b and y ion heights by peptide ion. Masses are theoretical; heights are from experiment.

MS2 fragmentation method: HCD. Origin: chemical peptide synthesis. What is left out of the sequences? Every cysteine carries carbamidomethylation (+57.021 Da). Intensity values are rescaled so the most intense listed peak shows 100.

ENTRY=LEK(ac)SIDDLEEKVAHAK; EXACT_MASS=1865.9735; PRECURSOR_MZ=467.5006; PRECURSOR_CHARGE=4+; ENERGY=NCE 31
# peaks
> 147.113	16 y1
> 218.150	24 y2
> 243.134	20 b2
> 327.208	5 y6++
> 355.209	19 y3
> 391.730	9 y7++
> 413.239	44 b3
> 426.246	25 y4
> 456.251	15 y8++
> 500.271	44 b4
> 512.793	48 y9++
> 525.314	27 y5
> 542.290	2 y14+++
> 570.306	46 y10++
> 613.356	2 b5
> 627.820	100 y11++
> 653.409	20 y6
> 684.362	7 y12++
> 727.878	9 y13++
> 728.383	8 b6
> 782.452	28 y7
> 843.409	6 b7
> 911.495	23 y8
> 1024.579	2 y9

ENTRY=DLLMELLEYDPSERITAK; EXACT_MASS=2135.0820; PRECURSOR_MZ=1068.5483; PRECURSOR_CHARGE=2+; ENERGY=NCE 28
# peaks
> 147.113	2 y1
> 218.150	6 y2
> 229.118	21 b2
> 319.198	7 y3
> 342.202	37 b3
> 473.243	11 b4
> 588.383	6 y5
> 602.285	30 b5
> 711.367	3 y12++
> 715.370	30 b6
> 767.909	5 y13++
> 828.454	14 b7
> 832.430	5 y14++
> 897.951	6 y15++
> 901.510	100 y8
> 954.493	2 y16++
> 957.496	12 b8
> 1011.035	2 y17++
> 1016.537	21 y9
> 1120.559	3 b9
> 1179.600	34 y10
> 1308.643	33 y11
> 1421.727	25 y12
> 1534.811	10 y13
> 1663.854	7 y14
> 1794.894	2 y15

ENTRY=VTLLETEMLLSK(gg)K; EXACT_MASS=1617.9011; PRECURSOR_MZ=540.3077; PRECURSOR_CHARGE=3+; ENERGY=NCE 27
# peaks
> 147.113	6 y1
> 201.123	31 b2
> 295.187	8 y4++
> 314.207	4 b3
> 351.729	6 y5++
> 389.251	12 y2
> 417.249	4 y6++
> 427.292	4 b4
> 476.283	80 y3
> 481.771	1 y7++
> 532.294	4 y8++
> 556.334	6 b5
> 589.367	100 y4
> 596.816	11 y9++
> 653.358	25 y10++
> 657.382	3 b6
> 702.451	44 y5
> 709.900	39 y11++
> 760.424	25 y12++
> 786.424	24 b7
> 833.491	24 y6
> 917.465	17 b8
> 962.534	9 y7
> 1030.549	4 b9
> 1063.582	15 y8
> 1192.624	13 y9
> 1305.708	4 y10

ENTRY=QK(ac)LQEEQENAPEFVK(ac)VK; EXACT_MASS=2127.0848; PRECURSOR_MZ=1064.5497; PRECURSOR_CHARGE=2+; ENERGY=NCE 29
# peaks
> 147.113	7 y1
> 246.181	14 y2
> 299.171	53 b2
> 412.255	43 b3
> 416.287	60 y3
> 515.355	21 y4
> 540.314	10 b4
> 662.424	21 y5
> 669.357	6 b5
> 791.466	2 y6
> 798.399	5 b6
> 888.519	100 y7
> 926.458	2 b7
> 959.556	27 y8
> 1073.599	28 y9
> 1202.642	21 y10
> 1240.580	6 b10
> 1330.700	13 y11
> 1459.743	17 y12
> 1588.785	12 y13
> 1712.813	2 b14
> 1716.844	3 y14
> 1829.928	6 y15

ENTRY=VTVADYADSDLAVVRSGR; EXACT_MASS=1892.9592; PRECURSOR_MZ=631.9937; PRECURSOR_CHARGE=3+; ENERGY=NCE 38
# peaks
> 175.119	19 y1
> 201.123	51 b2
> 232.140	5 y2
> 300.192	4 b3
> 319.172	12 y3
> 337.209	3 y6++
> 372.727	5 y7++
> 429.269	100 y8++
> 475.274	4 y4
> 486.783	4 y9++
> 530.299	92 y10++
> 574.342	4 y5
> 587.812	20 y11++
> 623.331	41 y12++
> 673.410	6 y6
> 704.863	94 y13++
> 744.448	5 y7
> 762.376	47 y14++
> 797.895	69 y15++
> 847.429	37 y16++
> 857.532	9 y8
> 897.953	12 y17++
> 1059.591	4 y10
> 1174.617	4 y11
> 1245.655	3 y12

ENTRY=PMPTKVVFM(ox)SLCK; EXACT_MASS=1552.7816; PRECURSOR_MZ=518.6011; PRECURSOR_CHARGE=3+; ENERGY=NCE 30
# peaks
> 147.113	8 y1
> 229.101	38 b2
> 307.143	17 y2
> 401.185	1 y6++
> 420.228	4 y3
> 507.260	11 y4
> 564.301	21 y9++
> 614.825	12 y10++
> 654.295	8 y5
> 663.351	100 y11++
> 728.872	13 y12++
> 801.363	28 y6
> 900.432	33 y7
> 999.500	26 y8
> 1127.595	9 y9
> 1228.643	4 y10